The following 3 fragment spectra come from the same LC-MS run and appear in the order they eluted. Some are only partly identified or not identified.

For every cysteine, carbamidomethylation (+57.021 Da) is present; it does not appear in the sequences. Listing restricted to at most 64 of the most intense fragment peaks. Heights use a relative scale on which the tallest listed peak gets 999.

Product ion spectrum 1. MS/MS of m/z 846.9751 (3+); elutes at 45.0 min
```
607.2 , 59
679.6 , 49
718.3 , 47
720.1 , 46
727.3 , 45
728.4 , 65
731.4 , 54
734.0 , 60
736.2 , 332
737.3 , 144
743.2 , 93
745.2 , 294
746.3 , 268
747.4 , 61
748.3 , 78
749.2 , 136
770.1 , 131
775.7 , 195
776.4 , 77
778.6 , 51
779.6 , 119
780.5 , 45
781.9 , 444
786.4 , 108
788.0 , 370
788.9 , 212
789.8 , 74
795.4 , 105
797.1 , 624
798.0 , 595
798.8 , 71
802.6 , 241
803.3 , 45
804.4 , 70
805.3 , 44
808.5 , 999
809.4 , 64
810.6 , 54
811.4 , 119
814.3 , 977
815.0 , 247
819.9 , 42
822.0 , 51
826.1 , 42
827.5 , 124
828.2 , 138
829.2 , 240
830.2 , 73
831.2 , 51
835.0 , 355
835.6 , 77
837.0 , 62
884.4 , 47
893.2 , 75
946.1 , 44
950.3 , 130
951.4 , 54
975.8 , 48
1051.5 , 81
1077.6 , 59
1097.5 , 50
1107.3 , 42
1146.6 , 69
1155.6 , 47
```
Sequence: NDGVKES[+79.9663]S[+79.9663]ES[+79.9663]TNTTIEDEDTK
Confidence: outside chance
Also possible: NDGVKES[+79.9663]SES[+79.9663]T[+79.9663]NTTIEDEDTK (outside chance); NDGVKES[+79.9663]S[+79.9663]EST[+79.9663]NTTIEDEDTK (outside chance); NDGVKESS[+79.9663]ES[+79.9663]T[+79.9663]NTTIEDEDTK (outside chance)
Positional isomers that this scan does not fully resolve.
Neutral mass: 2537.903 Da
Peaks accounted for (best match):
```
607.2 , 59 "y5"
679.6 , 49 "none"
718.3 , 47 "none"
720.1 , 46 "none"
727.3 , 45 "none"
728.4 , 65 "none"
731.4 , 54 "none"
734.0 , 60 "none"
736.2 , 332 "y6"
737.3 , 144 "y6 isotope"
743.2 , 93 "none"
745.2 , 294 "b12 2+"
746.3 , 268 "none"
747.4 , 61 "none"
748.3 , 78 "none"
749.2 , 136 "none"
770.1 , 131 "none"
775.7 , 195 "none"
776.4 , 77 "none"
778.6 , 51 "none"
779.6 , 119 "none"
780.5 , 45 "none"
781.9 , 444 "y13 2+"
786.4 , 108 "b13-H2O 2+"
788.0 , 370 "none"
788.9 , 212 "none"
789.8 , 74 "none"
795.4 , 105 "b13 2+"
797.1 , 624 "b14-H3PO4 2+"
798.0 , 595 "none"
798.8 , 71 "none"
802.6 , 241 "none"
803.3 , 45 "none"
804.4 , 70 "none"
805.3 , 44 "none"
808.5 , 999 "none"
809.4 , 64 "none"
810.6 , 54 "none"
811.4 , 119 "none"
814.3 , 977 "p-H3PO4 3+"
815.0 , 247 "none"
819.9 , 42 "none"
822.0 , 51 "none"
826.1 , 42 "none"
827.5 , 124 "none"
828.2 , 138 "none"
829.2 , 240 "none"
830.2 , 73 "none"
831.2 , 51 "none"
835.0 , 355 "none"
835.6 , 77 "none"
837.0 , 62 "none"
884.4 , 47 "none"
893.2 , 75 "none"
946.1 , 44 "none"
950.3 , 130 "y8"
951.4 , 54 "y8 isotope"
975.8 , 48 "none"
1051.5 , 81 "y9"
1077.6 , 59 "none"
1097.5 , 50 "b19-H3PO4 2+"
1107.3 , 42 "none"
1146.6 , 69 "none"
1155.6 , 47 "y19 2+"
```

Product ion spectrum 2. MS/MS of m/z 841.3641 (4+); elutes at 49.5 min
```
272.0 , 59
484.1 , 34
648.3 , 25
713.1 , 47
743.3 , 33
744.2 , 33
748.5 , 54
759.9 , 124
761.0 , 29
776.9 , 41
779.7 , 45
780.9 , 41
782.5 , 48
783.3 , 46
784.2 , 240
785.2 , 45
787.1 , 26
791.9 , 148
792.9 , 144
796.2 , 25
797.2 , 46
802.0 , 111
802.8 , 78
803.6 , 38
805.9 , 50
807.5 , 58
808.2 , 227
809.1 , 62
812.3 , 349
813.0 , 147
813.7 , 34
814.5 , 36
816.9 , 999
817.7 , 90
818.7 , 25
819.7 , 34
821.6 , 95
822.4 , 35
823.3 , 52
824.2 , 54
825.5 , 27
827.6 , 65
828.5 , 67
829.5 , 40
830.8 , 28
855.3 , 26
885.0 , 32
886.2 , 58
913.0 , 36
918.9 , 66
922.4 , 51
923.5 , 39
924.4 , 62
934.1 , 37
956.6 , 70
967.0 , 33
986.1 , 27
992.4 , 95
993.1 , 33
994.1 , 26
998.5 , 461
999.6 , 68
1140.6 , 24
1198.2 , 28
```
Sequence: LDHELSLDRESEAGTGSSEHEDGEREGS[+79.9663]PR isolated at M+1
Confidence: probable
Chemical formula: C130H206N43O60P
Neutral mass: 3361.427 Da (M+1 peak)
Residues whose order the peaks leave open: L1-T15, G16-E21, G23-R30
Peaks accounted for:
```
272.0 , 59 "none"
484.1 , 34 "none"
648.3 , 25 "none"
713.1 , 47 "none"
743.3 , 33 "none"
744.2 , 33 "none"
748.5 , 54 "none"
759.9 , 124 "none"
761.0 , 29 "none"
776.9 , 41 "none"
779.7 , 45 "none"
780.9 , 41 "none"
782.5 , 48 "none"
783.3 , 46 "none"
784.2 , 240 "none"
785.2 , 45 "none"
787.1 , 26 "none"
791.9 , 148 "none"
792.9 , 144 "none"
796.2 , 25 "none"
797.2 , 46 "none"
802.0 , 111 "none"
802.8 , 78 "none"
803.6 , 38 "none"
805.9 , 50 "y15-H3PO4 2+"
807.5 , 58 "none"
808.2 , 227 "none"
809.1 , 62 "none"
812.3 , 349 "y7-H3PO4 or b23-H2O 3+"
813.0 , 147 "none"
813.7 , 34 "none"
814.5 , 36 "none"
816.9 , 999 "p-H3PO4 4+"
817.7 , 90 "none"
818.7 , 25 "none"
819.7 , 34 "none"
821.6 , 95 "none"
822.4 , 35 "none"
823.3 , 52 "none"
824.2 , 54 "none"
825.5 , 27 "none"
827.6 , 65 "b15 2+"
828.5 , 67 "none"
829.5 , 40 "none"
830.8 , 28 "none"
855.3 , 26 "none"
885.0 , 32 "y17-H3PO4 2+"
886.2 , 58 "none"
913.0 , 36 "none"
918.9 , 66 "none"
922.4 , 51 "none"
923.5 , 39 "none"
924.4 , 62 "none"
934.1 , 37 "none"
956.6 , 70 "none"
967.0 , 33 "none"
986.1 , 27 "none"
992.4 , 95 "none"
993.1 , 33 "none"
994.1 , 26 "none"
998.5 , 461 "b19-H2O 2+ or b28-H3PO4 3+"
999.6 , 68 "none"
1140.6 , 24 "b21 2+"
1198.2 , 28 "b22 2+"
```

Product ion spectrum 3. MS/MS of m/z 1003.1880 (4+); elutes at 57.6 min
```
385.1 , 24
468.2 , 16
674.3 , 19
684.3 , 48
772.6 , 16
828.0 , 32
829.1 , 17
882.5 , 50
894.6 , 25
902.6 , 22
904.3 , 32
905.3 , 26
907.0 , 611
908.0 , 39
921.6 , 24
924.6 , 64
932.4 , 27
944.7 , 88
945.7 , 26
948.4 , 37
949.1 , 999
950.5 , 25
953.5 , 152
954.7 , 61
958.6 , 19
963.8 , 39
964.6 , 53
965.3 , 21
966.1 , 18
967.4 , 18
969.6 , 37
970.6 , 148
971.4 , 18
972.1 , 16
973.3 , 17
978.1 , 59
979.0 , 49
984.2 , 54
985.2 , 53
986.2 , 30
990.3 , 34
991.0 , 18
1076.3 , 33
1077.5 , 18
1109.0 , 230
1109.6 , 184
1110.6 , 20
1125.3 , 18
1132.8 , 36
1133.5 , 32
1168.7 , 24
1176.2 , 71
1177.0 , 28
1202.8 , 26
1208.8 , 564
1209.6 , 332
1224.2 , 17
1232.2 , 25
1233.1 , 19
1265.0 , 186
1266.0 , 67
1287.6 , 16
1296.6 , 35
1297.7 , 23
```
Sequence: TDPAPMAPPPRGEEEEEEEEDEPVPEAPS[+79.9663]PTQERR isolated at M+2
Confidence: favoured
Also possible: TDPAPMAPPPRGEEEEEEEEDEPVPEAPSPT[+79.9663]QERR isolated at M+2 (outside chance)
Positional isomers that this scan does not fully resolve.
Neutral mass: 4008.723 Da (M+2 peak)
Peaks accounted for (best match):
```
385.1 , 24 "b4"
468.2 , 16 "none"
674.3 , 19 "none"
684.3 , 48 "b7"
772.6 , 16 "none"
828.0 , 32 "none"
829.1 , 17 "none"
882.5 , 50 "none"
894.6 , 25 "none"
902.6 , 22 "none"
904.3 , 32 "none"
905.3 , 26 "none"
907.0 , 611 "none"
908.0 , 39 "none"
921.6 , 24 "none"
924.6 , 64 "none"
932.4 , 27 "none"
944.7 , 88 "none"
945.7 , 26 "none"
948.4 , 37 "none"
949.1 , 999 "none"
950.5 , 25 "none"
953.5 , 152 "y7"
954.7 , 61 "y7 isotope"
958.6 , 19 "none"
963.8 , 39 "none"
964.6 , 53 "none"
965.3 , 21 "none"
966.1 , 18 "none"
967.4 , 18 "none"
969.6 , 37 "none"
970.6 , 148 "none"
971.4 , 18 "none"
972.1 , 16 "none"
973.3 , 17 "none"
978.1 , 59 "none"
979.0 , 49 "none"
984.2 , 54 "none"
985.2 , 53 "none"
986.2 , 30 "none"
990.3 , 34 "none"
991.0 , 18 "none"
1076.3 , 33 "none"
1077.5 , 18 "none"
1109.0 , 230 "y28 3+"
1109.6 , 184 "none"
1110.6 , 20 "none"
1125.3 , 18 "none"
1132.8 , 36 "none"
1133.5 , 32 "none"
1168.7 , 24 "none"
1176.2 , 71 "none"
1177.0 , 28 "none"
1202.8 , 26 "none"
1208.8 , 564 "y31 3+"
1209.6 , 332 "none"
1224.2 , 17 "none"
1232.2 , 25 "none"
1233.1 , 19 "none"
1265.0 , 186 "y33 3+"
1266.0 , 67 "none"
1287.6 , 16 "none"
1296.6 , 35 "none"
1297.7 , 23 "none"
```

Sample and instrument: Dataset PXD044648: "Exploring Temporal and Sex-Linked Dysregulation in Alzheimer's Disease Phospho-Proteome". Taxonomy: Mus musculus. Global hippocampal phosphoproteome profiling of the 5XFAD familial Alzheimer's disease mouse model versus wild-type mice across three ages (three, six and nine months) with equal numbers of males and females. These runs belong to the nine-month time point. The sample: material: hippocampus; time: 9 months of age; extract: TiO2-enriched phosphopeptides. The peptides result from digestion with trypsin. Peptides were fragmented with CID and the spectra were recorded on LTQ Orbitrap Elite. Fragment masses are of low resolution, good to about 0.5 m/z.